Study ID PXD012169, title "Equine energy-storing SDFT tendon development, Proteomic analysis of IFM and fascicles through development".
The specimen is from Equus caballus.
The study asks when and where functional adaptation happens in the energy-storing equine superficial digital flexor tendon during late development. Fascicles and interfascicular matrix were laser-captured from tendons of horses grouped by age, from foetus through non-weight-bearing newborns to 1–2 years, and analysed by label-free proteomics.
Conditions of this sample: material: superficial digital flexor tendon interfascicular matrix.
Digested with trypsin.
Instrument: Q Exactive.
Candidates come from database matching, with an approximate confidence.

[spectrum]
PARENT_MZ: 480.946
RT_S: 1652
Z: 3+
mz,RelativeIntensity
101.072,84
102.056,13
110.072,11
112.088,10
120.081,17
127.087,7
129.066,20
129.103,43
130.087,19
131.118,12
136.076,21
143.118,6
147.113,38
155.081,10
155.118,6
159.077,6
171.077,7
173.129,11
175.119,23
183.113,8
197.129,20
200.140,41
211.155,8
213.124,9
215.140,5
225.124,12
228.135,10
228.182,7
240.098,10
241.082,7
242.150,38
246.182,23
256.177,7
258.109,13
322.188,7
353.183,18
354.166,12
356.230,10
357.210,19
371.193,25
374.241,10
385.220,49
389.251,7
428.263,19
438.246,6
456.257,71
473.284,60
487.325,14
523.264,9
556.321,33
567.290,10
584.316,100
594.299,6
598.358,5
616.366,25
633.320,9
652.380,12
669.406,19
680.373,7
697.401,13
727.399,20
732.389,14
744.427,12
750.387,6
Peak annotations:
147.113  y(1)
246.182  y(2)
374.241  y(3)
487.325  y(4)
616.366  y(5)
744.427  y(6)
256.177  b(2)
385.220  b(3)
456.257  b(4)
584.316  b(5)
697.401  b(6)
129.103  y(1)-18
130.087  y(1)-17
356.230  y(3)-18
357.210  y(3)-17
598.358  y(5)-18
727.399  y(6)-17
120.081  b(2)-17^2
438.246  b(4)-18
567.290  b(5)-17
680.373  b(6)-17
228.182  a(2)
428.263  a(4)
556.321  a(5)
669.406  a(6)
353.183  LQE-18 internal
371.193  LQE internal
101.072  imm Q
102.056  imm E
112.088  imm R-17
Ranked matches: {"RVEAQLQELQVK": "99%"}
Mods: none
Formula: C62H109N19O20
Monoisotopic mass: 1439.8096 Da
Bond coverage: 10 of 11
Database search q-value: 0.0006
Protein: Myosin-9 (MYH9, F6X485)
Location: 1270-1281
Neutral mass: 1439.816 Da